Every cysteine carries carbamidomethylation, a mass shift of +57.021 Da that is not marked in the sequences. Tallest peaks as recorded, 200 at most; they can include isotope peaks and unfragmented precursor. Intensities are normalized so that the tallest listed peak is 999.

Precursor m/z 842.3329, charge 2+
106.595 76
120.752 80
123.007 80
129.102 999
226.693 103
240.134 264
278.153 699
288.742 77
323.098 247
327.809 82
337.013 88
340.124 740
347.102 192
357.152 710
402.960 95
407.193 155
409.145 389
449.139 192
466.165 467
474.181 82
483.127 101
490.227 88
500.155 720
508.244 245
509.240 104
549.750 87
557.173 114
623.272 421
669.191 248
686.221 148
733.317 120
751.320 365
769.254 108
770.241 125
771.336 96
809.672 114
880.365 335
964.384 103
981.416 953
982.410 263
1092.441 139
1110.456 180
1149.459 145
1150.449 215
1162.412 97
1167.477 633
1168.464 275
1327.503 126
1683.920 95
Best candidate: QNNCGETEQDTEKM
ID confidence: firm, 99%
Mods: only the fixed ones | Formula: C63H102N20O30S2 | Calculated mass: 1682.6512 Da | Explained intensity: 61% | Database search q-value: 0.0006 | From protein: Endonuclease domain-containing 1 protein (ENDOD1, O94919) | Location: 266-279 | Taxon: Homo sapiens | Termini: one end was not made by the enzyme
Ions assigned:
- y2, 278.153
- y3, 407.193
- y4, 508.244
- y5, 623.272
- y6, 751.320
- y7, 880.365
- y8, 981.416
- y9, 1110.456
- y10, 1167.477
- y11, 1327.503
- b3, 357.152
- y4-H2O, 490.227
- y6-H2O, 733.317
- y8-NH3, 964.384
- y9-H2O, 1092.441
- y10-H2O, 1149.459
- y10-NH3, 1150.449
- b3-NH3, 340.124
- b4-NH3, 500.155
- b5-NH3, 557.173
- b6-NH3, 686.221
- internal CGE, 347.102
- internal TEQD, 474.181

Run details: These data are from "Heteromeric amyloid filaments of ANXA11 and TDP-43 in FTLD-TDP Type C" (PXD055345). The origin of the sample is Homo sapiens. Sample conditions: material: prefrontal cortex, sarkosyl-insoluble filament extract; clinical group: FTLD-TDP type C; extract: sarkosyl-insoluble, chymotrypsin digest; fraction: 5. Digestion: chymotrypsin. For these measurements the instrument was Q Exactive Plus and fragmentation was done by HCD.